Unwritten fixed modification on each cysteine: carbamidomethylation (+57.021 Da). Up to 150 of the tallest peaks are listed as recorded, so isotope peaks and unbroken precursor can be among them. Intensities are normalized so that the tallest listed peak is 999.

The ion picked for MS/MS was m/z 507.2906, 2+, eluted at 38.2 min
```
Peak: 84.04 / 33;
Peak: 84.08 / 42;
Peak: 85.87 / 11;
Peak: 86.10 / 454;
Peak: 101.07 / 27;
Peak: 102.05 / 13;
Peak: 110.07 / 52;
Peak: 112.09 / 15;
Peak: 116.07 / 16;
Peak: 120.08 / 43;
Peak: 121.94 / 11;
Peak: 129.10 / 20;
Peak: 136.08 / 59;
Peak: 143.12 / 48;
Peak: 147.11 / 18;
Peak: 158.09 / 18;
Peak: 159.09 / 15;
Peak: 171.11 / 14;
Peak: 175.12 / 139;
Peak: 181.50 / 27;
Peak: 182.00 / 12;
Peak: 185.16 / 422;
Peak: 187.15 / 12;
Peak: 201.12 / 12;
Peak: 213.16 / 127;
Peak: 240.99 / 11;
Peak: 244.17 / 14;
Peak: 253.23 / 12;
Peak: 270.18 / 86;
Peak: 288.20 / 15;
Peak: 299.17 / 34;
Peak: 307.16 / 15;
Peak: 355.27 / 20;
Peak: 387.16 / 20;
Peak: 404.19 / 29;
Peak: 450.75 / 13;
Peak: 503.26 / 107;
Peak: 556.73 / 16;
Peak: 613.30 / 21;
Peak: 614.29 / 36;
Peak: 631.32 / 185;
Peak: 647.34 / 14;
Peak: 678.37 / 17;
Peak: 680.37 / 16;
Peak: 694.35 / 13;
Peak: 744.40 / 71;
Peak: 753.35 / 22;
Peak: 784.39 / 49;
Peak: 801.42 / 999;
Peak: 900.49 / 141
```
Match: IVGLQVNDR (99%)
Formula: C43H76N14O14
Calculated monoisotopic mass: 1012.5665 Da
Precursor mass error: +0.1 ppm
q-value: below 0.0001
Precursor neutral mass: 1012.567 Da
Residues whose order the peaks leave open: N7-D8
What each peak is: y1 at 175.12 | y3 at 404.19 | y4 at 503.26 | y5 at 631.32 | y6 at 744.40 | y7 at 801.42 | y8 at 900.49 | y8^2 at 450.75 | b2 at 213.16 | b3 at 270.18 | y1-17 at 158.09 | y3-17 at 387.16 | y5-18 at 613.30 | y5-17 at 614.29 | y5-18^2 at 307.16 | y7-17 at 784.39 | a2 at 185.16 | GL-28 internal at 143.12 | GL internal at 171.11 | GLQ internal at 299.17 | Q-17 immonium at 84.04 | L/I immonium at 86.10 | Q immonium at 101.07 | R-17 immonium at 112.09

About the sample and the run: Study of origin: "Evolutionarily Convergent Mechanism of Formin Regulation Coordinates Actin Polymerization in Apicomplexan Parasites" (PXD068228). organism=Toxoplasma gondii ME49. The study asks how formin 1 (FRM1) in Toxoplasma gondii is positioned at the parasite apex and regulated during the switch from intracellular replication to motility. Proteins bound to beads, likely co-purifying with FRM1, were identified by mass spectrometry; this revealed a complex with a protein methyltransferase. The enzyme used for digestion was trypsin. Note that the instrument was Orbitrap Eclipse.